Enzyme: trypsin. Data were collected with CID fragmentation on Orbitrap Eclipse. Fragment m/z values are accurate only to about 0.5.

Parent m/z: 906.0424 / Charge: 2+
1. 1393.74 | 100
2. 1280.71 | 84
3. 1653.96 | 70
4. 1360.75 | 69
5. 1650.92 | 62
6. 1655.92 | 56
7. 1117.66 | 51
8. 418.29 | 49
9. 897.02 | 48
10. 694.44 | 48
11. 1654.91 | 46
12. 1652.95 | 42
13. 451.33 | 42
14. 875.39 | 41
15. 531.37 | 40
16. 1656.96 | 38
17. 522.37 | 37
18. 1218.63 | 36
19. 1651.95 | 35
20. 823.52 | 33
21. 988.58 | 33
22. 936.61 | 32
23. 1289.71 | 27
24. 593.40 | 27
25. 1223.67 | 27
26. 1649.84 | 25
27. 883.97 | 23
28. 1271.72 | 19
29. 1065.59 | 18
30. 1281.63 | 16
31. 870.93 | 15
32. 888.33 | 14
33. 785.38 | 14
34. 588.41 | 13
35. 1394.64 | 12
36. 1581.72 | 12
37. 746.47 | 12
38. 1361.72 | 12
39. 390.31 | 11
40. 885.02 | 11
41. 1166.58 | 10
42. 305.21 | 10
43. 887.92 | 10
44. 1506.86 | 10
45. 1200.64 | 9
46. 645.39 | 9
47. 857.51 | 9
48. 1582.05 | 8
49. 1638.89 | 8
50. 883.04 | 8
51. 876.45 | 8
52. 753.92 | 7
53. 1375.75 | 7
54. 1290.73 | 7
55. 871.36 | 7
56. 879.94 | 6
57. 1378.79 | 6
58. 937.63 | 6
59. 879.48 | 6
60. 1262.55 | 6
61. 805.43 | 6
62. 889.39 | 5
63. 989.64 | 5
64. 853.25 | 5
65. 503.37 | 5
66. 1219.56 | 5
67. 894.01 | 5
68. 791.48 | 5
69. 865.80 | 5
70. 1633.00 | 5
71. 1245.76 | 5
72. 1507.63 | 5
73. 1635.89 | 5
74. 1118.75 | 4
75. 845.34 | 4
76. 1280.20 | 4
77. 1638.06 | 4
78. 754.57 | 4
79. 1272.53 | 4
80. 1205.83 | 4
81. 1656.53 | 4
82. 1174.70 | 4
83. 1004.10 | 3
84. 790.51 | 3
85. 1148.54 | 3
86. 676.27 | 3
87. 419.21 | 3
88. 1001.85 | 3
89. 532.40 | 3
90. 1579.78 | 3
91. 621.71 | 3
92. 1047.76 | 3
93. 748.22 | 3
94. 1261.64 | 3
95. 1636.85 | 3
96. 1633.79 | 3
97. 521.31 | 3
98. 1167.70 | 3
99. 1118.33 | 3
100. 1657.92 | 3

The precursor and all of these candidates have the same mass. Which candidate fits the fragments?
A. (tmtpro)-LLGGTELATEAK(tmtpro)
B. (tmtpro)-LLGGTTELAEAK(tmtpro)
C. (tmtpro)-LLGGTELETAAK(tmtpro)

Answer: C
Matched b and y ions by option: 18 for A, 14 for B and 22 for C.

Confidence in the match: 99%
Ion assignments:
390.31 a1
418.29 b1
419.21 b1 isotope
451.33 y1
503.37 a2
522.37 y2
531.37 b2
532.40 b2 isotope
588.41 b3
593.40 y3
645.39 b4
694.44 y4
746.47 b5
805.43 y5-H2O
823.52 y5
857.51 b6-H2O
875.39 b6
876.45 b6 isotope
897.02 parent-H2O^2+
936.61 y6
937.63 y6 isotope
988.58 b7
989.64 b7 isotope
1065.59 y7
1117.66 b8
1166.58 y8
1167.70 y8 isotope
1200.64 b9-H2O
1218.63 b9
1219.56 b9 isotope
1223.67 y9
1271.72 b10-H2O
1272.53 b10-H2O isotope
1280.71 y10
1281.63 y10 isotope
1289.71 b10
1290.73 b10 isotope
1360.75 b11
1361.72 b11 isotope
1375.75 y11-H2O
1393.74 y11
1394.64 y11 isotope